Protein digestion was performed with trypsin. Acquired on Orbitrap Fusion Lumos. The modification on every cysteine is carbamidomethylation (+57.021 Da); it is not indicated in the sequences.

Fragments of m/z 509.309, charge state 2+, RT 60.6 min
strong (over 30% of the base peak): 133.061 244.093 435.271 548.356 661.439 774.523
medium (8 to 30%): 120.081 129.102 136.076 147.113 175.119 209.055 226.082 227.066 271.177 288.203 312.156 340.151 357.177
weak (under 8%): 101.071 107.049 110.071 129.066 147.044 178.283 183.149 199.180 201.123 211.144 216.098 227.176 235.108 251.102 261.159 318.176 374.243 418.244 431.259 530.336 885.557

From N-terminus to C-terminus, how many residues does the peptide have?
The peptide is 8 residues long.

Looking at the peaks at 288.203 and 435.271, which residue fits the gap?
The step is 147.068; phenylalanine (F) has residue mass 147.068 and matches it.

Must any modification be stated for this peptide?
No modifications to list.

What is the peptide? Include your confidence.
1) DQLLLFLR 99%

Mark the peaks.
{"imm(Q)": 101.071, "imm(F)": 120.081, "y_1": 175.119, "int. LL-CO": 199.180, "a_2": 216.098, "b_2-H2O": 226.082, "b_2-NH3": 227.066, "int. LL": 227.176, "b_2": 244.093, "int. LF": 261.159, "y_2-NH3": 271.177, "y_2": 288.203, "b_3-NH3": 340.151, "b_3": 357.177, "int. LLF": 374.243, "y_3-NH3": 418.244, "y_3": 435.271, "y_4": 548.356, "y_5": 661.439, "y_6": 774.523, "y_7-NH3": 885.557}

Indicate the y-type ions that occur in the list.
y1, y2, y3, y4, y5 and y6.

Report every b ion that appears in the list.
b2 and b3.